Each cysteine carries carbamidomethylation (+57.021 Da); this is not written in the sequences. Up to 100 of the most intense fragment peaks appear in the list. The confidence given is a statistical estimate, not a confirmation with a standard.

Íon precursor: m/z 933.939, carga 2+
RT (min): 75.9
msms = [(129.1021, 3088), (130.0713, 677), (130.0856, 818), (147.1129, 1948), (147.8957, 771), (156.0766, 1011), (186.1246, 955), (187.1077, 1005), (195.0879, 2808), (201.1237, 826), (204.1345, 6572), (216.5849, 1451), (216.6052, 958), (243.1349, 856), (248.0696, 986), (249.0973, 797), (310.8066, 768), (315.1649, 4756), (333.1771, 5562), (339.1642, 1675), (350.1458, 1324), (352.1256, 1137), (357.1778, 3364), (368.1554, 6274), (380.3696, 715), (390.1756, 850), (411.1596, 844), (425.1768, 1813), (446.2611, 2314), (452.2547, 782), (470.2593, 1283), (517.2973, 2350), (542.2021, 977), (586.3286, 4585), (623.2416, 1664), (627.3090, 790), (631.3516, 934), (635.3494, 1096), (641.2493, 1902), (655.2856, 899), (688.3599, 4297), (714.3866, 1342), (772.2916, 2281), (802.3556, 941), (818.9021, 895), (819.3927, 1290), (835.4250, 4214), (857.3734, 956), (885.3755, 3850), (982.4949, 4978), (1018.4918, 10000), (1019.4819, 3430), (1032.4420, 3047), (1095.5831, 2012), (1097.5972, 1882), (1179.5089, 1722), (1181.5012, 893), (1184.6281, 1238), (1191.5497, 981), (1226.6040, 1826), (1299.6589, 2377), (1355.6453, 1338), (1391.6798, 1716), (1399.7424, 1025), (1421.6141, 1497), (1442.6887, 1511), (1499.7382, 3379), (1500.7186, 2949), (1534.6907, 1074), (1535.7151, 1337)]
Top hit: TEHGSEMLFFGNAIEGK
Conf.: almost certain, 99%
Other candidates: none in contention
PTMs: none
Formula: C82H123N21O27S
Calculated monoisotopic mass: 1865.8618 Da
Protein match: Apolipoprotein B-100 (APOB, P04114)
Protein positions: 2837-2853
Neutral mass: 1865.863 Da
Stretches of unproven order: T1-E2, G11-N12
Marked peaks: y1 = 147.1129 | y2 = 204.1345 | y3 = 333.1771 | y4 = 446.2611 | y5 = 517.2973 | y7 = 688.3599 | y8 = 835.4250 | y9 = 982.4949 | y10 = 1095.5831 | y11 = 1226.6040 | y12 = 1355.6453 | y13 = 1442.6887 | y14 = 1499.7382 | y15^2+ = 818.9021 | b3 = 368.1554 | b4 = 425.1768 | b6 = 641.2493 | b7 = 772.2916 | b8 = 885.3755 | b9 = 1032.4420 | b10 = 1179.5089 | b13 = 1421.6141 | b14 = 1534.6907 | y1-H2O = 129.1021 | y1-NH3 = 130.0856 | y2-H2O = 186.1246 | y2-NH3 = 187.1077 | y3-H2O = 315.1649 | b3-H2O = 350.1458 | b6-H2O = 623.2416 | int(HG) = 195.0879 | int(IE) = 243.1349 | int(FGNA) = 390.1756 | int(EHGS) = 411.1596

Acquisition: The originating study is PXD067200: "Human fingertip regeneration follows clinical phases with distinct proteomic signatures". Sample source (organism): Homo sapiens. Recorded for this sample: material: wound fluid; clinical group: fingertip amputation wound; treatment: silicone finger cap. Proteolytic enzyme: trypsin. Instrument | Q Exactive HF.